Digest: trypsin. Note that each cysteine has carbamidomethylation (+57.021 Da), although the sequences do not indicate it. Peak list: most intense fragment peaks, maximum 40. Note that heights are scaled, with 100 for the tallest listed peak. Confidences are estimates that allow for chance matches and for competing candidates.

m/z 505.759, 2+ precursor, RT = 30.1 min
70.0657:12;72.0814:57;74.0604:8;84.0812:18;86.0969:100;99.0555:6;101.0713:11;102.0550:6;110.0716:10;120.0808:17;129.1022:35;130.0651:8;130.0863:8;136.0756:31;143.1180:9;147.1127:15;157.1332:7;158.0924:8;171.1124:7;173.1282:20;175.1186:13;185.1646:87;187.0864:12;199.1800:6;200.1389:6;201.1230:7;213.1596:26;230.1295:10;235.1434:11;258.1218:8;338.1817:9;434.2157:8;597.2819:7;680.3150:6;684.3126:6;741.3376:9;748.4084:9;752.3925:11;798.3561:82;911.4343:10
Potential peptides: {"VLGGSYAMGR": "99%"}
Mods: none
Formula: C43H71N13O13S
Calculated monoisotopic mass: 1009.5015 Da
Share of listed intensity explained: 63%
Bonds covered: 7 of 9
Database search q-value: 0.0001
Precursor neutral mass: 1009.503 Da
Peak identities: 175.1186 is y1, 434.2157 is y4, 597.2819 is y5, 684.3126 is y6, 741.3376 is y7, 798.3561 is y8, 911.4343 is y9, 213.1596 is b2, 158.0924 is y1-NH3, 185.1646 is a2, 143.1180 is int. LG-CO, 171.1124 is int. LG, 72.0814 is imm(V), 86.0969 is imm(L/I), 136.0756 is imm(Y)